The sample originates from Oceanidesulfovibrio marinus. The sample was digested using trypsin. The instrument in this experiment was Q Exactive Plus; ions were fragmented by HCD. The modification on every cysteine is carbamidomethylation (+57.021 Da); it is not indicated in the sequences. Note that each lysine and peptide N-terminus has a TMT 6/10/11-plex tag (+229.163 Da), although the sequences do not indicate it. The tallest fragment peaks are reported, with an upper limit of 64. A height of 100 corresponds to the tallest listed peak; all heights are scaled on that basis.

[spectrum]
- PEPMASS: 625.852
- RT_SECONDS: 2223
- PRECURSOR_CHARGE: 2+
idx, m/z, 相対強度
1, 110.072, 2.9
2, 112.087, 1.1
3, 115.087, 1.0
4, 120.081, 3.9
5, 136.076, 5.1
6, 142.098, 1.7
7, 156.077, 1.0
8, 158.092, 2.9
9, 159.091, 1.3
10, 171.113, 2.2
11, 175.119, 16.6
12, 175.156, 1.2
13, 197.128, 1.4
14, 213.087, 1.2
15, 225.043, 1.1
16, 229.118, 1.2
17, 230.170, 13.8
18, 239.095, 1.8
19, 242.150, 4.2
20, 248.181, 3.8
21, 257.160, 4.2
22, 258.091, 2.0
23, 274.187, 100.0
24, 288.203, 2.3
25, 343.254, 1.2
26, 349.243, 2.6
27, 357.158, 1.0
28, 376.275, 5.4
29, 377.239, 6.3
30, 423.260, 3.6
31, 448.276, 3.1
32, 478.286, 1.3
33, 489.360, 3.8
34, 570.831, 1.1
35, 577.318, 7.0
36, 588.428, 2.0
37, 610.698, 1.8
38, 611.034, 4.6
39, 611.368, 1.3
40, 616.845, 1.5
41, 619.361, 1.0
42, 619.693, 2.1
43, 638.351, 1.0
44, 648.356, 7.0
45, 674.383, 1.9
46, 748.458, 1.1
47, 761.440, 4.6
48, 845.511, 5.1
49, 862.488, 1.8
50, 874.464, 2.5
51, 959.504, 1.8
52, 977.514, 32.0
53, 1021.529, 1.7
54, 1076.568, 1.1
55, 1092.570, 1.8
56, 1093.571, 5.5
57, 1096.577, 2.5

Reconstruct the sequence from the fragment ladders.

The precursor's neutral mass is 1249.689 Da, given m/z 625.852 and charge 2+.

y ladder, starting at 19.018 for water plus a proton, read from the C-terminus:
y1 175.119: +156.101 = R
y2 274.187: +99.068 = V
y(n) 674.383: +400.196 = an unassigned stretch
y(n) 874.464: +200.081 = a mass that would fit A + E
Mass difference, last y ion to MH+: 376.23 = F with the terminal +229.16

Start at 1.007 (a proton) and follow the b series from the N-terminus:
b1 377.239: +376.232 = F with the terminal +229.16
b2 448.276: +71.037 = A
b3 577.318: +129.042 = E
b4 648.356: +71.038 = A
b5 761.440: +113.084 = L/I
b6 862.488: +101.048 = T
b7 977.514: +115.026 = D
From the last b ion up to MH+ less water: 255.17 = a mass that would fit R + V

The peptide in the match is FAEALTDVR, at 1249.687 Da by calculation. Telling L from I takes more than these masses.

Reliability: 0.99
Interpreted peaks: y2 = 274.187 | b7 = 977.514 | y1 = 175.119 | intact tag = 230.170 | b4 = 648.356 | b3 = 577.318 | b1 = 377.239 | b5 = 761.440 | y2-NH3 = 257.160 | Imm-F = 120.081 | b2 = 448.276 | y1-NH3 = 158.092 | a1 = 349.243 | y8 = 874.464 | y6 = 674.383 | b6 = 862.488 | b7-H2O = 959.504 | precursor-H2O++ = 616.845 | Imm-R-NH3 = 112.087